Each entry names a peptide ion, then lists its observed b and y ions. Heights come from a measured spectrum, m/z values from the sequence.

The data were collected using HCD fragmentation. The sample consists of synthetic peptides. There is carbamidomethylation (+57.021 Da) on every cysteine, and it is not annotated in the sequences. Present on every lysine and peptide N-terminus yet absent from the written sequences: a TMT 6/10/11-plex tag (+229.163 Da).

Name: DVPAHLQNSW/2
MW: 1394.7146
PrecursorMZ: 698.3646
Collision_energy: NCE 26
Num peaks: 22
205.097 5 y1
292.129 6 y2
345.197 10 b1
375.211 57 b5(2+)
406.172 8 y3
431.753 35 b6(2+)
444.266 26 b2
495.782 94 b7(2+)
534.231 16 y4
541.318 4 b3
552.804 90 b8(2+)
596.320 100 b9(2+)
612.355 42 b4
647.315 11 y5
749.414 74 b5
784.374 11 y6
855.411 2 y7
862.498 53 b6
952.464 12 y8
990.557 13 b7
1051.532 5 y9
1104.600 2 b8

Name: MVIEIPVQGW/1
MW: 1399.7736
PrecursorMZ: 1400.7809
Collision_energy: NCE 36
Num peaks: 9
205.097 2 y1
361.211 25 b1
390.177 1 y3
460.279 38 b2
573.363 34 b3
586.298 2 y5
702.406 100 b4
815.490 14 b5
912.543 2 b6

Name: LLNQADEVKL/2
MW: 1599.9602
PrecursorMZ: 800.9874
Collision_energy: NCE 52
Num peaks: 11
343.254 100 b1
456.338 28 b2
489.360 13 y2
570.381 21 b3
588.428 5 y3
698.440 8 b4
717.471 3 y4
769.477 2 b5
832.498 1 y5
884.504 9 b6
1013.547 2 b7

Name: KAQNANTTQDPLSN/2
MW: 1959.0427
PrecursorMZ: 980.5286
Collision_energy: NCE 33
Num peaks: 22
133.061 1 y1
220.093 10 y2
333.177 2 y3
430.230 32 y4
545.257 6 y5
587.428 9 b1
593.851 9 b7(2+)
644.375 9 b8(2+)
658.465 3 b2
708.404 11 b9(2+)
765.917 100 b10(2+)
786.524 4 b3
814.444 8 b11(2+)
870.986 11 b12(2+)
900.567 5 b4
914.502 4 b13(2+)
971.604 5 b5
1085.647 6 b6
1186.694 4 b7
1287.742 4 b8
1415.801 3 b9
1530.828 8 b10

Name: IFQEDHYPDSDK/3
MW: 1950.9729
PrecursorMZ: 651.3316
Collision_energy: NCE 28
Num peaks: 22
343.254 2 b1
376.276 9 y1
395.711 16 y5(2+)
477.243 14 y6(2+)
490.323 1 b2
491.303 1 y2
500.258 100 b6(2+)
545.772 5 y7(2+)
578.335 12 y3
581.790 58 b7(2+)
603.285 4 y8(2+)
618.381 2 b3
630.317 2 b8(2+)
687.830 4 b9(2+)
693.362 6 y4
747.424 5 b4
788.859 2 b11(2+)
790.414 93 y5
862.451 23 b5
953.478 6 y6
999.510 9 b6
1162.573 4 b7

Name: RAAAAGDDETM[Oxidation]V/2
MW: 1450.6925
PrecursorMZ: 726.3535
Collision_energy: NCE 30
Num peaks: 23
265.122 30 y2
364.224 1 b6(2+)
366.169 16 y3
386.271 5 b1
421.738 70 b7(2+)
457.308 2 b2
479.251 100 b8(2+)
495.212 1 y4
528.346 5 b3
543.773 34 b9(2+)
594.296 66 b10(2+)
599.383 6 b4
610.239 3 y5
667.814 75 b11(2+)
670.420 7 b5
782.287 1 y7
842.468 14 b7
853.324 2 y8
924.362 1 y9
957.495 14 b8
1086.538 18 b9
1187.585 13 b10
1334.621 1 b11

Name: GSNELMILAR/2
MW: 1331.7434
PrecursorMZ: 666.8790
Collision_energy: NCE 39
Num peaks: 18
175.119 100 y1
246.156 10 y2
287.192 13 b1
359.240 9 y3
374.224 8 b2
472.324 8 y4
488.267 11 b3
603.365 10 y5
617.309 61 b4
716.449 19 y6
730.393 67 b5
845.491 6 y7
861.434 82 b6
959.534 5 y8
974.518 35 b7
1046.566 6 y9
1087.602 12 b8
1158.639 11 b9

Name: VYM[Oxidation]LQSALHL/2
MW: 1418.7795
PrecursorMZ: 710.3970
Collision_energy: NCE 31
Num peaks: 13
132.102 3 y1
269.161 100 y2
329.239 9 b1
382.245 15 y3
492.302 6 b2
540.314 5 y5
639.337 12 b3
644.850 30 b9(2+)
752.421 14 b4
880.480 11 b5
967.512 9 b6
1038.549 38 b7
1151.633 50 b8

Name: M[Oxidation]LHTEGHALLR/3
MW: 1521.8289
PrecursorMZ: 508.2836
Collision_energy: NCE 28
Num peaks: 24
175.119 48 y1
288.203 10 y2
305.195 46 y5(2+)
314.178 65 b3(2+)
333.706 55 y6(2+)
364.702 47 b4(2+)
377.206 8 b1
398.227 17 y7(2+)
401.287 22 y3
429.223 46 b5(2+)
448.751 97 y8(2+)
457.734 24 b6(2+)
472.324 59 y4
517.281 13 y9(2+)
526.263 33 b7(2+)
561.782 30 b8(2+)
573.823 11 y10(2+)
609.383 38 y5
618.324 26 b9(2+)
627.349 33 b3
666.405 100 y6
674.866 13 b10(2+)
795.447 69 y7
896.495 47 y8

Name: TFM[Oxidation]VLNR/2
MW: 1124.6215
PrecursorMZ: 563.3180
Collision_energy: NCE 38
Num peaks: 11
175.119 100 y1
289.162 10 y2
331.218 45 b1
402.246 9 y3
478.286 35 b2
501.314 16 y4
625.322 28 b3
724.390 25 b4
795.418 3 y6
837.474 7 b5
951.517 4 b6